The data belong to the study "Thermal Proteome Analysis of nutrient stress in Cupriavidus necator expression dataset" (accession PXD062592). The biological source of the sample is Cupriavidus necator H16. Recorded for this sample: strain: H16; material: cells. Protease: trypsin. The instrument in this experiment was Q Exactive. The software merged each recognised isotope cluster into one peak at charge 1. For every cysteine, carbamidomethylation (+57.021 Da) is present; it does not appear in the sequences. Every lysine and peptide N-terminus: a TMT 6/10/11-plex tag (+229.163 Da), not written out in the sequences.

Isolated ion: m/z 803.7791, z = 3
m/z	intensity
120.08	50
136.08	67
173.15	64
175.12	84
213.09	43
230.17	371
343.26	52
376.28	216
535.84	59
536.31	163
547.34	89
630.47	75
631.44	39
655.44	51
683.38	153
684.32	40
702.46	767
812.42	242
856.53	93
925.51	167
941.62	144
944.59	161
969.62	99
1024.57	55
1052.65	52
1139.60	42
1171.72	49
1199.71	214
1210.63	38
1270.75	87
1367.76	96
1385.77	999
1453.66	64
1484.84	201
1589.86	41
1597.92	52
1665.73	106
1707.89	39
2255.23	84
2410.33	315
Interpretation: KDPGLTEADVIEFCK
ID confidence: 99%
Chemical formula: C99[13C]12H180N21[15N]3O32S | Theoretical neutral mass: 2408.3230 Da | Precursor mass error: -3.1 ppm | Source protein: Long-chain-fatty-acid--CoA ligase (fadD3, Q0K6K9) | Taxon: Cupriavidus necator
Annotation:
120.08	50	immonium F
136.08	67	?
173.15	64	?
175.12	84	?
213.09	43	int(DP)
230.17	371	tag ion
343.26	52	?
376.28	216	y1
535.84	59	b6++
536.31	163	y2
547.34	89	?
630.47	75	?
631.44	39	?
655.44	51	?
683.38	153	y3
684.32	40	?
702.46	767	b2
812.42	242	y4
856.53	93	b4
925.51	167	y5
941.62	144	a5
944.59	161	?
969.62	99	b5
1024.57	55	y6
1052.65	52	b6-H2O
1139.60	42	y7
1171.72	49	a7
1199.71	214	b7
1210.63	38	y8
1270.75	87	b8
1367.76	96	b9-H2O
1385.77	999	b9
1453.66	64	?
1484.84	201	b10
1589.86	41	?
1597.92	52	b11
1665.73	106	?
1707.89	39	y13
2255.23	84	?
2410.33	315	?